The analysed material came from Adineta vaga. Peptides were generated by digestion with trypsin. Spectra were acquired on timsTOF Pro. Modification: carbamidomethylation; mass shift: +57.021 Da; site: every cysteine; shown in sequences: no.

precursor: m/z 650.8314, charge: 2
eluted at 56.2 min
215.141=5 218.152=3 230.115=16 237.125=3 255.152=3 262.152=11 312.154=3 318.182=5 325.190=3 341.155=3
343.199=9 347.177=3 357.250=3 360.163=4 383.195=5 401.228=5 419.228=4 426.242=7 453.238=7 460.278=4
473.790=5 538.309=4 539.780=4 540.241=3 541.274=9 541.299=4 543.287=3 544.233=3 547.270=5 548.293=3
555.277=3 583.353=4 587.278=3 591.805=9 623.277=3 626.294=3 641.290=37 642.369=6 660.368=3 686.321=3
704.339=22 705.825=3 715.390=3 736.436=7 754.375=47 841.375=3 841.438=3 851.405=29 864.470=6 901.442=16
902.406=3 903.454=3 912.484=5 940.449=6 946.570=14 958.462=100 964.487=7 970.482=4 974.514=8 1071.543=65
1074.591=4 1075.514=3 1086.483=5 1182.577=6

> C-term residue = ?
Residue: arginine (R).

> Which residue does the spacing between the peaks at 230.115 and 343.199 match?
Spacing 113.084 -> leucine or isoleucine (L/I), residue mass 113.084.

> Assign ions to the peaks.
y2 +SR = 262.152, y4 +YD = 540.241, y5 +T = 641.290, y6 +I = 754.375, y7 +F = 901.442, y8 +G = 958.462, y9 +I = 1071.543, b2 +TQ = 230.115, b3 +I = 343.199, b6 +GFI = 660.368, y5-H2O = 623.277, y8-H2O = 940.449, y10-NH3 = 1182.577, b3-H2O = 325.190, b4-NH3 = 383.195, b6-H2O = 642.369, int IT = 215.141, int IGF = 318.182, int GFIT = 419.228

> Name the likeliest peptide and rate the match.
TQIGFITYDSR
Assignment confidence: very strong

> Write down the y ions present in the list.
y2, y4, y5, y6, y7, y8 and y9.

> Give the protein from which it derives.
Uncharacterized protein (BJG266_LOCUS17689, A0A814IVH9, Adineta steineri), residues 709 to 719 (shared; other genes: 8).